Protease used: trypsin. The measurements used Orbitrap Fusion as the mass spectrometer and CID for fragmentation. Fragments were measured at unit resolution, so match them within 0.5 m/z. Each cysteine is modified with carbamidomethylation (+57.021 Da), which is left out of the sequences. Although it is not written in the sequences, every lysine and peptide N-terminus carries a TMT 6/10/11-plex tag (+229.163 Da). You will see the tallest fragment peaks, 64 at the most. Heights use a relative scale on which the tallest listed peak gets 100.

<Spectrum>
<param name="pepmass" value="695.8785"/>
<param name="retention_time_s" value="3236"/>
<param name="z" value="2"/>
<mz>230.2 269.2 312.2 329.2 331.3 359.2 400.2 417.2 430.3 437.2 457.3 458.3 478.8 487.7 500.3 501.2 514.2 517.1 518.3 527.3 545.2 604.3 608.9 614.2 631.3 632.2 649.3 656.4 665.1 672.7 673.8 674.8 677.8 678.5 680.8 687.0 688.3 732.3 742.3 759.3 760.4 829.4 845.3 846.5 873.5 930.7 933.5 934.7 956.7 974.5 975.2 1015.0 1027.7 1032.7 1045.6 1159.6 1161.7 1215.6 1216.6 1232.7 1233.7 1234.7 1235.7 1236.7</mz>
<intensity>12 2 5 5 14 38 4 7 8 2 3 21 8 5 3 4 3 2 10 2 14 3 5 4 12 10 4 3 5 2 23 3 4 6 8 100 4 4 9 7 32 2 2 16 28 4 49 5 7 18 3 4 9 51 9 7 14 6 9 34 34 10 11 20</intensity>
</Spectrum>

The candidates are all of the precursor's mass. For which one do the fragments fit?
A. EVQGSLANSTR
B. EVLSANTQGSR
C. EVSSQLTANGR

It is C, EVSSQLTANGR. The b and y ions that match come to 7 for A, 7 for B and 18 for C.

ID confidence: 99%
Assignments:
417.2 → y4
518.3 → y5
631.3 → y6
759.3 → y7
846.5 → y8
933.5 → y9
1032.7 → y10
359.2 → b1
458.3 → b2
545.2 → b3
760.4 → b5
873.5 → b6
974.5 → b7
1045.6 → b8
1159.6 → b9
1216.6 → b10
329.2 → y3-NH3
400.2 → y4-NH3
500.3 → y5-H2O
501.2 → y5-NH3
829.4 → y8-NH3
527.3 → b3-H2O
331.3 → a1
430.3 → a2
604.3 → a4
742.3 → y7-NH3 or b5-H2O
687.0 → precursor-H2O²⁺